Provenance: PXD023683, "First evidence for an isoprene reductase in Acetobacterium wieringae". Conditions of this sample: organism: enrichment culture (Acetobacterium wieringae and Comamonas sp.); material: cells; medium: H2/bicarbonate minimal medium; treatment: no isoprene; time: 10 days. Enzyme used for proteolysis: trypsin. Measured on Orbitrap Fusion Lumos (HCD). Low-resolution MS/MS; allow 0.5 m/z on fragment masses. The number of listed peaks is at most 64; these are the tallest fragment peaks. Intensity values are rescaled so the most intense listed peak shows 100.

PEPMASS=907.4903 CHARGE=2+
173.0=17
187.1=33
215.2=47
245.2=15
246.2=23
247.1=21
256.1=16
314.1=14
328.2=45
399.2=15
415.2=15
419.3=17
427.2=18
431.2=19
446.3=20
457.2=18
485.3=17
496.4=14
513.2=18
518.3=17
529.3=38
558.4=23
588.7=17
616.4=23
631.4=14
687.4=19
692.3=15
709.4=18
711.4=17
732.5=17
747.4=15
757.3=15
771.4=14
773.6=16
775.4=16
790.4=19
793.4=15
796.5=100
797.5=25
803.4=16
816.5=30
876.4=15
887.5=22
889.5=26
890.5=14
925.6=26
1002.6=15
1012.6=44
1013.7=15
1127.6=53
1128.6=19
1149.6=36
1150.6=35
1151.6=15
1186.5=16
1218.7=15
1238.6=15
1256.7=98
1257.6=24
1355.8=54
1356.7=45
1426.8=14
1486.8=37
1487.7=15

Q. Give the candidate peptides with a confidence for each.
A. TLLMVEDSEPAVIQIR
Assignment confidence: 0.99

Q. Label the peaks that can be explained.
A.
mz,ion
529.3,y4
796.5,y7
925.6,y8
1012.6,y9
1127.6,y10
1256.7,y11
1355.8,y12
1486.8,y13
215.2,b2
328.2,b3
558.4,b5
687.4,b6
889.5,b8
1186.5,b11
1238.6,y11-H2O
187.1,a2
797.5,y7 13C
890.5,b8 13C
1013.7,y9 13C
1128.6,y10 13C
1257.6,y11 13C
1356.7,y12 13C
1487.7,y13 13C

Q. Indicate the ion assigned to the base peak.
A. Identity of m/z 796.5: y7 - the last 7 residues (PAVIQIR), charge 1+.

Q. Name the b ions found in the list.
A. b2, b3, b5, b6, b8 and b11.